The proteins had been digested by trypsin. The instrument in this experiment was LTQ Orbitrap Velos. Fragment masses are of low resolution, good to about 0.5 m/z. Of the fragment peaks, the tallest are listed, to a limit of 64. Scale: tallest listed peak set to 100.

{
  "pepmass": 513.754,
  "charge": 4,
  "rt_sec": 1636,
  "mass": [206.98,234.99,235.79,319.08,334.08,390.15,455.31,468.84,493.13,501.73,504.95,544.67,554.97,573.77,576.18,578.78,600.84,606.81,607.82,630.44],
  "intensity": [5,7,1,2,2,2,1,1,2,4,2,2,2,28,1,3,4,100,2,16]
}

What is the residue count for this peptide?
The peptide has 19 residues.

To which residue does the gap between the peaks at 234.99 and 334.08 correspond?
That is a gap of 99.09, so it matches valine (V) (residue mass 99.07).

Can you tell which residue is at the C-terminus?
Arginine, symbol R.

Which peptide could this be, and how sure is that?
YAVSEAAAHKYGIDWASGR
Match confidence: almost certain, 99%

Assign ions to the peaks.
a2 = 206.98; b2 = 234.99; y3 = 319.08; b3 = 334.08; y4 = 390.15; y16³⁺ = 573.77; y5 = 576.18; y17³⁺ = 606.81; y18³⁺ = 630.44

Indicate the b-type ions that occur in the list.
b2 and b3.

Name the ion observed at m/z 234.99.
m/z 234.99: b2, the first 2 residues (YA), charge 1+.

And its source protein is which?
Ficolin-3 (FCN3, O75636), residues 267 to 285.

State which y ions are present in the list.
y3, y4, y5, y16, y17 and y18.